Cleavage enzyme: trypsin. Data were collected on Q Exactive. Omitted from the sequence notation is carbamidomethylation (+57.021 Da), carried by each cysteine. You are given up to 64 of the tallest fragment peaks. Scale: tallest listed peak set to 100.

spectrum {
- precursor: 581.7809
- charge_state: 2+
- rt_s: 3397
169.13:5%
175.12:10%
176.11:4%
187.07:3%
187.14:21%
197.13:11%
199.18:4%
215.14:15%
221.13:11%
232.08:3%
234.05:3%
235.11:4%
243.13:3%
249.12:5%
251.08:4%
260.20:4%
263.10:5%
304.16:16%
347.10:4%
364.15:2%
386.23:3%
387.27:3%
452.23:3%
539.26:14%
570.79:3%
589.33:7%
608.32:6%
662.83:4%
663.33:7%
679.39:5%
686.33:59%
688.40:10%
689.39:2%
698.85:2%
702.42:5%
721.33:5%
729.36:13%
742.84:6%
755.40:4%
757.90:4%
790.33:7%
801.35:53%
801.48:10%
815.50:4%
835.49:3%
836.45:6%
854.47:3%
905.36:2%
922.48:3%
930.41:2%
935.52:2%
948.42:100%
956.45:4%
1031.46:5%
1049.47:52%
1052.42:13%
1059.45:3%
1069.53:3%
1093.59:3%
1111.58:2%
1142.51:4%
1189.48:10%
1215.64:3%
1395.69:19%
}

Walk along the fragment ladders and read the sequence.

Converting the precursor at m/z 581.7809 (2+) to neutral mass gives 1161.547 Da.

y ladder as read from the C-terminus, with water plus a proton (19.018) as the base:
y1 175.12: +156.10 = R
y3 452.23: +277.11 = possibly N + Y
y4 539.26: +87.03 = S
y5 686.33: +147.07 = F
y6 801.35: +115.02 = D
y7 948.42: +147.07 = F
y8 1049.47: +101.05 = T
From the last y ion up to MH+: 113.08 = L/I

Sequence with mass gaps: LTFDFS[gap 277.11]R. I and L are not distinguished.

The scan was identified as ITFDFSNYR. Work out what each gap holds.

The gap of 277.11 is NY, calculated 277.106.
Total: 1161.545 Da calculated, 1161.547 Da from the precursor.

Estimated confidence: almost certain, 99%
Explained peaks: y7 at 948.42, y5 at 686.33, y6 at 801.35, y8 at 1049.47, a2 at 187.14, b2 at 215.14, y4 at 539.26, int(TF-CO) at 221.13, b2-H2O at 197.13, y1 at 175.12, y8-H2O at 1031.46, int(TF) at 249.12, int(FD) at 263.10, int(FS) at 235.11, y3 at 452.23, int(TFD) at 364.15, y7-H2O at 930.41
Apparently also in the isolation window: WKEDLGIPVVHFDGDQADER, charge 4, m/z 582.28; its peaks: y2 at 304.16, b6 at 729.36, y7 at 790.33, y8 at 905.36, y9 at 1052.42, y10 at 1189.48